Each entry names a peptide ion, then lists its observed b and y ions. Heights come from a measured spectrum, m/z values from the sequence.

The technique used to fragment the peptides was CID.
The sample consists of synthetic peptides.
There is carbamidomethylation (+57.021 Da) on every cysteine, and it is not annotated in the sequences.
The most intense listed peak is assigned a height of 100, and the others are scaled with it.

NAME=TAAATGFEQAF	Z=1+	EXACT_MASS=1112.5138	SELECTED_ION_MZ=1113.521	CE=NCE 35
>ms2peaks
365.182[1%] "y3" / 473.235[1%] "b6" /
494.225[1%] "y4" / 620.304[8%] "b7" /
641.293[2%] "y5" / 698.314[8%] "y6" /
749.346[16%] "b8" / 799.362[26%] "y7" /
870.399[22%] "y8" / 877.405[42%] "b9" /
941.436[19%] "y9" / 948.442[100%] "b10"

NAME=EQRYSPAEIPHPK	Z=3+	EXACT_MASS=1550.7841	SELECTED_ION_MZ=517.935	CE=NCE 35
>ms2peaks
239.642[4%] "y4++" / 244.166[12%] "y2" /
296.184[6%] "y5++" / 332.656[2%] "b5++" /
360.706[2%] "y6++" / 381.224[8%] "y3" /
396.224[3%] "y7++" / 414.210[1%] "b3" /
416.701[9%] "b7++" / 444.751[24%] "y8++" /
478.277[100%] "y4" / 481.222[35%] "b8++" /
488.267[4%] "y9++" / 537.764[17%] "b9++" /
577.273[3%] "b4" / 586.291[1%] "b10++" /
591.361[18%] "y5" / 647.849[14%] "y11++" /
654.820[15%] "b11++" / 664.305[17%] "b5" /
703.347[3%] "b12++" / 720.404[31%] "y6" /
791.441[8%] "y7" / 832.395[5%] "b7" /
888.494[7%] "y8" / 961.437[13%] "b8" /
1074.521[1%] "b9"

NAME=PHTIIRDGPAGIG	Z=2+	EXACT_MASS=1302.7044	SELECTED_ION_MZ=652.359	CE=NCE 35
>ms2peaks
235.119[77%] "b2" / 336.167[5%] "b3" /
414.235[4%] "y5" / 449.251[6%] "b4" /
471.256[13%] "y6" / 484.780[2%] "y10++" /
494.272[2%] "b9++" / 529.791[24%] "b10++" /
535.304[2%] "y11++" / 558.301[36%] "b11++" /
562.335[8%] "b5" / 586.283[6%] "y7" /
603.833[35%] "y12++" / 614.844[100%] "b12++" /
718.436[9%] "b6" / 742.384[22%] "y8" /
833.463[24%] "b7" / 855.468[27%] "y9" /
890.484[8%] "b8" / 968.552[25%] "y10" /
1058.574[2%] "b10" / 1069.600[82%] "y11" /
1115.596[4%] "b11"

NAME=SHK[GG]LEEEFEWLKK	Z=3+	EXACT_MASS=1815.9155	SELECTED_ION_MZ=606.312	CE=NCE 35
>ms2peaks
194.650[2%] "y3++" / 225.098[18%] "b2" /
275.208[5%] "y2" / 287.689[1%] "y4++" /
290.664[1%] "b4++" / 352.211[1%] "y5++" /
355.185[3%] "b5++" / 388.292[9%] "y3" /
419.706[5%] "b6++" / 425.745[20%] "y6++" /
467.236[9%] "b3" / 484.228[9%] "b7++" /
490.266[10%] "y7++" / 554.787[12%] "y8++" /
557.762[10%] "b8++" / 574.371[28%] "y4" /
580.320[10%] "b4" / 619.309[2%] "y9++" /
622.283[7%] "b9++" / 675.851[14%] "y10++" /
703.414[24%] "y5" / 709.363[12%] "b5" /
715.323[16%] "b10++" / 771.865[12%] "b11++" /
796.920[100%] "y11++" / 835.912[7%] "b12++" /
838.405[10%] "b6" / 850.482[23%] "y6" /
865.449[2%] "y12++" / 967.448[11%] "b7" /
979.525[8%] "y7" / 1108.567[4%] "y8" /
1114.516[2%] "b8" / 1237.610[1%] "y9" /
1243.559[2%] "b9" / 1429.638[2%] "b10" /
1542.722[2%] "b11"

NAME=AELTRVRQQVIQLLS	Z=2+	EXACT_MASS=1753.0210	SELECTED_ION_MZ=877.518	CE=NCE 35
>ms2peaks
314.171[1%] "b3" / 332.218[2%] "y3" /
415.219[2%] "b4" / 460.277[3%] "y4" /
477.778[4%] "b8++" / 541.807[4%] "b9++" /
542.827[4%] "y9++" / 571.320[8%] "b5" /
573.361[9%] "y5" / 591.341[5%] "b10++" /
592.362[2%] "y10++" / 647.883[10%] "b11++" /
670.388[6%] "b6" / 672.429[3%] "y6" /
711.912[43%] "b12++" / 720.936[5%] "y12++" /
768.454[56%] "b13++" / 777.478[100%] "y13++" /
824.996[90%] "b14++" / 826.489[10%] "b7" /
841.999[14%] "y14++" / 954.548[3%] "b8" /
1082.607[1%] "b9" / 1084.647[5%] "y9" /
1181.675[1%] "b10" / 1183.716[8%] "y10" /
1294.759[1%] "b11"

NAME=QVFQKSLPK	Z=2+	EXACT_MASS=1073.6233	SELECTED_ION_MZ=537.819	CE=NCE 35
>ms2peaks
244.166[40%] "y2" / 357.250[10%] "y3" /
424.255[90%] "y7++" / 444.282[20%] "y4" /
831.472[20%] "b7" / 847.504[100%] "y7" /
928.525[20%] "b8"

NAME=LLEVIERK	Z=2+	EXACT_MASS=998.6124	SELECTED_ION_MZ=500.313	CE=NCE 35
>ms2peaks
147.113[2%] "y1" / 227.175[32%] "b2" /
303.214[30%] "y2" / 322.708[2%] "y5++" /
356.218[20%] "b3" / 387.229[39%] "y6++" /
427.261[7%] "b7++" / 432.257[19%] "y3" /
443.771[45%] "y7++" / 455.286[13%] "b4" /
545.341[51%] "y4" / 568.370[4%] "b5" /
644.409[52%] "y5" / 697.413[10%] "b6" /
773.452[100%] "y6" / 853.514[12%] "b7" /
886.536[6%] "y7"

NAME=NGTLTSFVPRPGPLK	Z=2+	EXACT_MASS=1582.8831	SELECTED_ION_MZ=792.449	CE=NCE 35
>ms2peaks
273.119[2%] "b3" / 487.251[2%] "b5" /
511.324[8%] "y5" / 549.327[2%] "y10++" /
599.851[8%] "y11++" / 656.393[8%] "y12++" /
667.425[5%] "y6" / 706.917[7%] "y13++" /
719.396[2%] "b14++" / 721.352[2%] "b7" /
735.427[8%] "y14++" / 764.478[100%] "y7" /
820.420[4%] "b8" / 863.546[34%] "y8" /
1010.615[24%] "y9" / 1073.574[12%] "b10" /
1097.647[35%] "y10" / 1198.694[31%] "y11" /
1311.778[7%] "y12" / 1437.785[2%] "b14"

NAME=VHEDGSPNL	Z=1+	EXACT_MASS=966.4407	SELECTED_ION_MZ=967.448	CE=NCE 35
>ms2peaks
343.198[13%] "y3" / 366.177[8%] "b3" /
481.204[13%] "b4" / 538.226[5%] "b5" /
602.278[3%] "y6" / 625.258[100%] "b6" /
722.310[4%] "b7" / 731.321[18%] "y7" /
836.353[31%] "b8" / 868.380[7%] "y8"

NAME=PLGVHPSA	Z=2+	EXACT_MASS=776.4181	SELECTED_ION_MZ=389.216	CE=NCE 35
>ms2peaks
177.087[2%] "y2" / 211.144[30%] "b2" /
255.637[4%] "y5++" / 268.166[3%] "b3" /
274.140[82%] "y3" / 301.176[3%] "b6++" /
340.690[2%] "y7++" / 344.692[46%] "b7++" /
367.234[6%] "b4" / 411.199[3%] "y4" /
504.293[79%] "b5" / 510.267[2%] "y5" /
567.289[100%] "y6" / 601.346[1%] "b6" /
680.373[19%] "y7"

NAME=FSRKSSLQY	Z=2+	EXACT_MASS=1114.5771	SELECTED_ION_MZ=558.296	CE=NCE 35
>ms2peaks
182.081[10%] "y1" / 235.108[6%] "b2" /
310.140[12%] "y2" / 363.195[4%] "y6++" /
391.209[12%] "b3" / 403.730[10%] "b7++" /
423.224[7%] "y3" / 441.246[27%] "y7++" /
467.759[100%] "b8++" / 484.762[15%] "y8++" /
510.256[2%] "y4" / 519.304[20%] "b4" /
597.288[1%] "y5" / 606.336[12%] "b5" /
693.368[12%] "b6" / 725.383[6%] "y6" /
806.452[76%] "b7" / 881.484[2%] "y7" /
934.510[11%] "b8" / 968.516[2%] "y8"

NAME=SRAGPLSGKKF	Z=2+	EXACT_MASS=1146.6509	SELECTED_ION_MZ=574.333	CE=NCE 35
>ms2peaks
244.140[2%] "b2" / 294.181[17%] "y2" /
372.199[2%] "b4" / 422.276[2%] "y3" /
427.746[5%] "b9++" / 469.252[2%] "b5" /
479.298[2%] "y4" / 491.793[100%] "b10++" /
530.817[1%] "y10++" / 566.330[23%] "y5" /
582.336[11%] "b6" / 669.368[14%] "b7" /
726.389[22%] "b8" / 854.484[79%] "b9" /
904.525[3%] "y9" / 982.579[1%] "b10"

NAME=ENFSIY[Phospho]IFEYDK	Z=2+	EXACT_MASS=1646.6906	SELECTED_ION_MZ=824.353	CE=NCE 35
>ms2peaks
244.093[5%] "b2" / 262.140[4%] "y2" /
391.161[6%] "b3" / 407.703[1%] "y6++" /
425.203[18%] "y3" / 478.193[1%] "b4" /
554.246[23%] "y4" / 585.760[4%] "y8++" /
591.277[7%] "b5" / 629.276[18%] "y9++" /
701.314[39%] "y5" / 702.810[22%] "y10++" /
759.831[19%] "y11++" / 814.398[100%] "y6" /
834.307[3%] "b6" / 947.391[9%] "b7" /
1057.428[97%] "y7" / 1094.459[5%] "b8" /
1170.512[31%] "y8" / 1223.502[3%] "b9" /
1257.544[49%] "y9" / 1386.565[4%] "b10" /
1404.612[14%] "y10" / 1501.592[3%] "b11"

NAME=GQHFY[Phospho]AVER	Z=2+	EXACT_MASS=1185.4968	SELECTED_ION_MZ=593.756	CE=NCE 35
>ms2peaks
175.119[1%] "y1" / 304.162[3%] "y2" /
323.146[5%] "b3" / 403.230[2%] "y3" /
442.179[2%] "b7++" / 470.215[4%] "b4" /
474.267[4%] "y4" / 501.216[100%] "y7++" /
713.244[2%] "b5" / 717.297[14%] "y5" /
784.281[1%] "b6" / 864.365[26%] "y6" /
883.350[3%] "b7" / 1001.424[8%] "y7" /
1012.392[4%] "b8"